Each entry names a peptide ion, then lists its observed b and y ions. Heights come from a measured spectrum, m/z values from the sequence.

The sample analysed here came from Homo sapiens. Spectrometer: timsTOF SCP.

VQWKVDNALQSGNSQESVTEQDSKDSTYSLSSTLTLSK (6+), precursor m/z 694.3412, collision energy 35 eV
347.229 917 <y_3>
448.277 875 <y_4>
561.361 594 <y_5>
749.440 740 <y_7>
836.472 896 <y_8>
941.484 312 <b_8>
1096.034 1000 <y_20^2>

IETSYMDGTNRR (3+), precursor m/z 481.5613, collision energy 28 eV
302.170 446 <y_5^2>
425.203 150 <y_7^2>
506.735 1000 <y_8^2>
550.251 279 <y_9^2>
600.775 429 <y_10^2>
603.332 193 <y_5>
665.296 391 <y_11^2>
718.359 197 <y_6>
849.400 309 <y_7>

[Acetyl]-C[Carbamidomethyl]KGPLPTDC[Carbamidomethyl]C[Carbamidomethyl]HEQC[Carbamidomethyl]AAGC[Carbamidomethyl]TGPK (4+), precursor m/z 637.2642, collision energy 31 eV
536.234 903 <b_9^2>
619.287 672 <y_6>
690.324 1000 <y_7>
761.361 230 <y_8>
875.824 655 <y_15^2>
926.347 327 <y_16^2>
928.863 938 <b_15^2>
974.874 938 <y_17^2>
1079.942 531 <y_19^2>
1108.453 504 <y_20^2>

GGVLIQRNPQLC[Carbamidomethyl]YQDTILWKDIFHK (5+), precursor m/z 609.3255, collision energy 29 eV
327.203 472 <b_4>
431.240 592 <y_3>
600.350 1000 <y_9^2>
650.874 672 <y_10^2>
668.861 792 <b_12^2>
708.388 752 <y_11^2>
772.417 760 <y_12^2>
787.446 208 <y_6>
838.489 528 <b_8>
853.949 616 <y_13^2>
973.525 528 <y_7>
1063.601 176 <b_10>
1086.609 520 <y_8>

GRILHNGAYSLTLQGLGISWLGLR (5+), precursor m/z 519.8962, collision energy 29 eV
345.224 122 <y_3>
374.714 245 <b_7^2>
440.298 215 <b_4>
458.309 1000 <y_4>
491.764 380 <b_9^2>
535.281 456 <b_10^2>
577.357 755 <b_5>
644.388 110 <y_5>
731.420 228 <y_6>
762.918 414 <b_14^2>
819.458 186 <b_8>
982.522 270 <b_9>

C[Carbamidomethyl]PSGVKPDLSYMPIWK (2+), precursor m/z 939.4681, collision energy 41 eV
446.276 468 <y_3>
501.213 387 <b_5>
543.329 541 <y_4>
629.308 298 <b_6>
674.369 323 <y_5>
1249.629 1000 <y_10>

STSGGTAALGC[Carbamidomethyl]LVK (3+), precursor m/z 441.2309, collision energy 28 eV
246.181 1000 <y_2>
359.265 537 <y_3>
576.317 563 <y_5>
633.284 73 <b_8>
689.401 172 <y_6>
760.439 192 <y_7>
831.476 384 <y_8>
1046.566 146 <y_11>

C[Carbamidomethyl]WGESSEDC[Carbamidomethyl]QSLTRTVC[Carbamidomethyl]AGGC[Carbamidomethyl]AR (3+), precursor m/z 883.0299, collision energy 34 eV
347.117 568 <b_2>
404.139 237 <b_3>
463.208 540 <y_4>
520.230 561 <y_5>
533.181 986 <b_4>
591.267 777 <y_6>
620.213 532 <b_5>
704.843 295 <y_13^2>
707.245 770 <b_6>
751.297 367 <y_7>
768.872 439 <y_14^2>
836.288 425 <b_7>
848.887 1000 <y_15^2>
906.401 496 <y_16^2>
948.896 568 <b_16^2>
1014.438 374 <y_18^2>
1057.954 690 <y_19^2>
1122.476 432 <y_20^2>
1150.986 468 <y_21^2>
1326.436 122 <b_11>

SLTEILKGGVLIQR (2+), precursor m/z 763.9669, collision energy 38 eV
302.171 305 <b_3>
303.178 233 <y_2>
416.262 173 <y_3>
431.214 943 <b_4>
529.346 324 <y_4>
544.298 607 <b_5>
628.414 274 <y_5>
657.382 198 <b_6>
685.436 576 <y_6>
742.457 1000 <y_7>
842.498 157 <b_8>
870.552 182 <y_8>
983.636 154 <y_9>
998.588 76 <b_10>
1096.720 72 <y_10>
1225.763 148 <y_11>

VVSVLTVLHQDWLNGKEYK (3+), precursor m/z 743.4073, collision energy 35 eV
286.176 624 <b_3>
310.176 682 <y_2>
385.245 388 <b_4>
439.219 630 <y_3>
498.329 376 <b_5>
576.788 516 <y_9^2>
624.335 471 <y_5>
709.347 427 <y_11^2>
738.378 306 <y_6>
765.889 796 <y_12^2>
815.423 433 <y_13^2>
865.947 701 <y_14^2>
922.489 331 <y_15^2>
960.023 592 <b_17^2>
972.023 542 <y_16^2>
1015.539 465 <y_17^2>
1037.542 458 <y_8>
1065.073 1000 <y_18^2>
1152.568 293 <y_9>
1280.627 293 <y_10>